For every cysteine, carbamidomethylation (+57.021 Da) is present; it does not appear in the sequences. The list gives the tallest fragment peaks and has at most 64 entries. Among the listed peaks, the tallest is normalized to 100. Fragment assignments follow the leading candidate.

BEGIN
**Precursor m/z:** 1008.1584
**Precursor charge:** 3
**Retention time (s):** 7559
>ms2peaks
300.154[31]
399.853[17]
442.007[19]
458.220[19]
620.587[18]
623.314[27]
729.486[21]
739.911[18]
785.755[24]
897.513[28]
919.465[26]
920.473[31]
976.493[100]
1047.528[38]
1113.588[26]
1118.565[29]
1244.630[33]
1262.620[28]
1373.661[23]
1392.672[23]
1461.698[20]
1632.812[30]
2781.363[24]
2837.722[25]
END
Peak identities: {"b3": 300.154, "int NTEL": 458.220, "b8": 897.513, "y8": 919.465, "y9": 976.493, "y10": 1047.528, "b10": 1113.588, "y11": 1118.565, "b11": 1244.630, "y13": 1262.620, "y14-H2O": 1373.661}
Leading candidate: DALINTLRSEMSQTAEGSAAGSDNTELLK (strong, 90%)
Calculated monoisotopic mass: 3021.4561 Da
Precursor mass error: -0.9 ppm
Intensity explained: 56%
Protein's organism: Sparus aurata

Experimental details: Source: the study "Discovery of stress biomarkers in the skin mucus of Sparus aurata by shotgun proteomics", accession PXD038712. The sample analysed here came from Sparus aurata. The proteins had been digested by trypsin. Instrument = Q Exactive.